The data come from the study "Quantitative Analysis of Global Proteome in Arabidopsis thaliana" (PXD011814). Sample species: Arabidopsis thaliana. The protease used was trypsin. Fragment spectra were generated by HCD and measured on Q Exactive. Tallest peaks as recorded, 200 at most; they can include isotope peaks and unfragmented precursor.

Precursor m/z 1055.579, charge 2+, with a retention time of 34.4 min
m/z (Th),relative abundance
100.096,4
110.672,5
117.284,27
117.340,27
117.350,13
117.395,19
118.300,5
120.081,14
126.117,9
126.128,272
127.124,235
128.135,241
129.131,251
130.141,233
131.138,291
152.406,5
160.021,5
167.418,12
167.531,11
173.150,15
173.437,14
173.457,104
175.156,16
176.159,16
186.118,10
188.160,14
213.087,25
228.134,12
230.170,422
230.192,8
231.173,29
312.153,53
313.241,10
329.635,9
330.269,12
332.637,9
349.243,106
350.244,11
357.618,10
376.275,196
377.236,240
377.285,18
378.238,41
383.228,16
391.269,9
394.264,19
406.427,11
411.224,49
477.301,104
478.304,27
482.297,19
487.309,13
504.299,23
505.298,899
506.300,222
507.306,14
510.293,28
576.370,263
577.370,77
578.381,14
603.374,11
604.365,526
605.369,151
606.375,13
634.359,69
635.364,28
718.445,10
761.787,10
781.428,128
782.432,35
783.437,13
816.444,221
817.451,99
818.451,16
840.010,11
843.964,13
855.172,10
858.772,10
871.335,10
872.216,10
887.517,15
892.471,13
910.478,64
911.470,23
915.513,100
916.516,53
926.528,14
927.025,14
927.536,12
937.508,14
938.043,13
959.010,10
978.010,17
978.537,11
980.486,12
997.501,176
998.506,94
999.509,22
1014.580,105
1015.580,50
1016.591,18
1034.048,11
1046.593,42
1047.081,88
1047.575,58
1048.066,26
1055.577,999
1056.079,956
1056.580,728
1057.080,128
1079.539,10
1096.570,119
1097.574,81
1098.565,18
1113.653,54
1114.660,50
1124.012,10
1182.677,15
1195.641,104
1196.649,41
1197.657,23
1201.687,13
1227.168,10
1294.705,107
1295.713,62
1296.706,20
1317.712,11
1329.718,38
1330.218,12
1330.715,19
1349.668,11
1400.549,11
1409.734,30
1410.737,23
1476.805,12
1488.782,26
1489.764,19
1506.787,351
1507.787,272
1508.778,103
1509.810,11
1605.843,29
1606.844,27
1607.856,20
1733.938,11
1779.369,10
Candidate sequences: {"[TMT6plex]-FQVPDVVVSEFEEK[TMT6plex]": 0.99}
Molecular formula: C92[13C]8H154N18[15N]2O29; Share of listed intensity explained: 91%; Cleavages seen: 13 of 13; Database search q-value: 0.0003; Order taken from the database: none
Interpreted peaks: 120.081 imm F, 126.117 tag reporter, 126.128 tag reporter, 127.124 tag reporter, 128.135 tag reporter, 129.131 tag reporter, 130.141 tag reporter, 131.138 tag reporter, 213.087 int PD, 228.134 int QV, 230.170 whole tag, 231.173 whole tag M+1, 312.153 int VPD, 349.243 a1, 350.244 a1 M+1, 376.275 y1, 377.236 b1, 378.238 b1 M+1, 411.224 int VPDV, 477.301 a2, 478.304 a2 M+1, 487.309 y2-H2O, 505.298 b2, 506.300 b2 M+1, 507.306 b2 M+2, 510.293 int PDVVV, 576.370 a3, 577.370 a3 M+1, 604.365 b3, 605.369 b3 M+1, 606.375 b3 M+2, 634.359 y3, 635.364 y3 M+1, 781.428 y4, 782.432 y4 M+1, 783.437 y4 M+2, 816.444 b5, 817.451 b5 M+1, 818.451 b5 M+2, 887.517 a6, 910.478 y5, 915.513 b6, 916.516 b6 M+1, 997.501 y6, 998.506 y6 M+1, 999.509 y6 M+2, 1014.580 b7, 1015.580 b7 M+1, 1016.591 b7 M+2, 1055.577 precursor(2+), 1056.079 precursor(2+) M+1, 1056.580 precursor(2+) M+2, 1057.080 precursor(2+) M+3, 1079.539 y7-NH3, 1096.570 y7, 1097.574 y7 M+1, 1113.653 b8, 1114.660 b8 M+1, 1182.677 b9-H2O, 1195.641 y8, 1196.649 y8 M+1, 1197.657 y8 M+2, 1294.705 y9, 1295.713 y9 M+1, 1296.706 y9 M+2, 1329.718 b10, 1330.715 b10 M+1, 1409.734 y10, 1410.737 y10 M+1, 1488.782 y11-H2O, 1489.764 y11-NH3, 1506.787 y11, 1507.787 y11 M+1, 1508.778 y11 M+2, 1605.843 b12, 1606.844 b12 M+1, 1607.856 b12 M+2